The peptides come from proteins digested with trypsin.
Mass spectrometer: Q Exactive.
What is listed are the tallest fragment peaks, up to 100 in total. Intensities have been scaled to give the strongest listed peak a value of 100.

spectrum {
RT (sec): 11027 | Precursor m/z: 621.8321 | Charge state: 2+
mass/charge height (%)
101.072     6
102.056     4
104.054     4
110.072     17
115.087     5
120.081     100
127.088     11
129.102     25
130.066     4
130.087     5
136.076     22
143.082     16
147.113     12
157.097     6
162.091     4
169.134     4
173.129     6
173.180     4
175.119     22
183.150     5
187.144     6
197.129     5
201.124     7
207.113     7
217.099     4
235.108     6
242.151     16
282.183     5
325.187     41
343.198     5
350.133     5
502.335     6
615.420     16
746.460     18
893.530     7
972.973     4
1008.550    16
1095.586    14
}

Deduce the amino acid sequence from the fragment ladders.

With a charge of 2+, the precursor at m/z 621.8321 amounts to 1241.650 Da as a neutral molecule.

From a start of water plus a proton (19.018), the y ions read from the C-terminal end:
y1 175.119: +156.101 = R
y(n) 502.335: +327.216 = an unassigned stretch
y(n) 615.420: +113.085 = L/I
y(n) 746.460: +131.040 = M
y(n) 893.530: +147.070 = F
y(n) 1008.550: +115.020 = D
y(n) 1095.586: +87.036 = S
Interval from the last y ion to the full peptide (MH+): 147.07 = F

b-ion ladder, read starting at the N-terminus, from a single proton (1.007):
b2 235.108: +234.101 = a gap (could be A + Y, or F + S, or H + P, in either order)
b3 350.133: +115.025 = D

Reading, N- to C-terminus: FSDFML{327.216}R (unresolved stretches are given as masses). L stands for leucine or isoleucine, which have the same mass.

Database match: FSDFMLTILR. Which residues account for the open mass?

TIL weighs 327.216, for the gap of 327.216.
The peptide's calculated mass is 1241.648 Da.

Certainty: 99%
Labelled peaks: imm. M = 104.054 | imm. F = 120.081 | y1 = 175.119 | a2 = 207.113 | b2-18 = 217.099 | b2 = 235.108 | b3 = 350.133 | y4 = 502.335 | y5 = 615.420 | y6 = 746.460 | y7 = 893.530 | y8 = 1008.550 | y9 = 1095.586